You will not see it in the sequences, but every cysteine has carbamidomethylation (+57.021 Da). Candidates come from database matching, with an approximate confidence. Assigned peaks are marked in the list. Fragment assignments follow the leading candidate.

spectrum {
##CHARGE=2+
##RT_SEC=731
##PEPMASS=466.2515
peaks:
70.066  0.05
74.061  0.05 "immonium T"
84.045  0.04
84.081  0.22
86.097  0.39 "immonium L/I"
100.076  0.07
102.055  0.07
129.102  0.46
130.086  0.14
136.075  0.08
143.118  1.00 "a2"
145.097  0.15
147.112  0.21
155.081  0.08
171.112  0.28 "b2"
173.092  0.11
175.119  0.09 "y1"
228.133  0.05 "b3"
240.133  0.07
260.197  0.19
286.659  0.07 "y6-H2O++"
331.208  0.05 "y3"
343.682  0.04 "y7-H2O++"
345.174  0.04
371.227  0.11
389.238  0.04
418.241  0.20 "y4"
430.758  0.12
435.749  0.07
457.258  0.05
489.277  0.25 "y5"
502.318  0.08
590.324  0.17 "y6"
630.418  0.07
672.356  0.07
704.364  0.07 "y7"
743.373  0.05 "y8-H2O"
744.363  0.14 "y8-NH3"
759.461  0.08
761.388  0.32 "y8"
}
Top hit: GLGNTASGVR [confident, 99%]
Mods: none | Elemental formula: C37H66N14O14 | Monoisotopic mass: 930.4883 Da | Error: +0.2 ppm | Matched intensity: 55% | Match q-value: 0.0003 | From protein: Xylulose 5-phosphate/Fructose 6-phosphate phosphoketolase N-terminal domain-containing protein (ASPBRDRAFT_137379, A0A1L9U589) | Organism: Aspergillus brasiliensis | Observed mass: 930.488 Da | Order not fixed by the main ion series: G1-L2, G8-V9
Further peaks fit a co-eluting peptide: ATEKIELK [z=2] - 147.112 (y1); 173.092 (b2); 260.197 (y2); 389.238 (y3); 630.418 (y5); 672.356 (b6); 759.461 (y6)

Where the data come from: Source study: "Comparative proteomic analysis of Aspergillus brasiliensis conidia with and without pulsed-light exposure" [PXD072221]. Material from Aspergillus brasiliensis CBS 101740 was analysed. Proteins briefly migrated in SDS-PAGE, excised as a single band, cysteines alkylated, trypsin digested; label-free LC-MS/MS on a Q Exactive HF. Experimental condition: strain: CBS 101740; material: conidia; treatment: pulsed light; dose: 1.24 J/cm2. The protease here was trypsin. Acquisition instrument: Q Exactive HF.